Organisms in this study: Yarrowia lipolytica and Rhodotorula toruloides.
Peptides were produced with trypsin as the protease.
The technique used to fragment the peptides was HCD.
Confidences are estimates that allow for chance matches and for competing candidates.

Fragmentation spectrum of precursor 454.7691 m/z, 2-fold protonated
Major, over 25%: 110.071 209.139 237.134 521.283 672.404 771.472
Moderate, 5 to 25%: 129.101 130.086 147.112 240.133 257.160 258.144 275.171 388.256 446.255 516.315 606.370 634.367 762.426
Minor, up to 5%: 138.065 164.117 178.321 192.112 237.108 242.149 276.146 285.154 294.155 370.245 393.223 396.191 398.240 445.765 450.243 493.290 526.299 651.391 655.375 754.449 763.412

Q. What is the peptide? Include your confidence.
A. HVGVGALQK
Confidence in the match: confident

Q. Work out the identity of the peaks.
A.
- y1+, 147.112
- y2+, 275.171
- y3+, 388.256
- y5+, 516.315
- y7+, 672.404
- y8+, 771.472
- b2+, 237.134
- b3+, 294.155
- b4+, 393.223
- b5+, 450.243
- b6+, 521.283
- b7+, 634.367
- b8+, 762.426
- y1-H2O+, 129.101
- y1-NH3+, 130.086
- y2-H2O+, 257.160
- y2-NH3+, 258.144
- y3-H2O+, 370.245
- y7-NH3+, 655.375
- y8-NH3+, 754.449
- b3-H2O+, 276.146
- a2+, 209.139
- a6+, 493.290
- a7+, 606.370
- precursor-H2O++, 445.765
- precursor-NH3++, 446.255
- int. LQ, 242.149
- int. GVGA, 285.154
- Imm-H, 110.071

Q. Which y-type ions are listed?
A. y1, y2, y3, y5, y7 and y8.

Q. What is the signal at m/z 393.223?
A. Peak at m/z 393.223, assigned b4+: the first 4 residues (HVGV), charge 1+.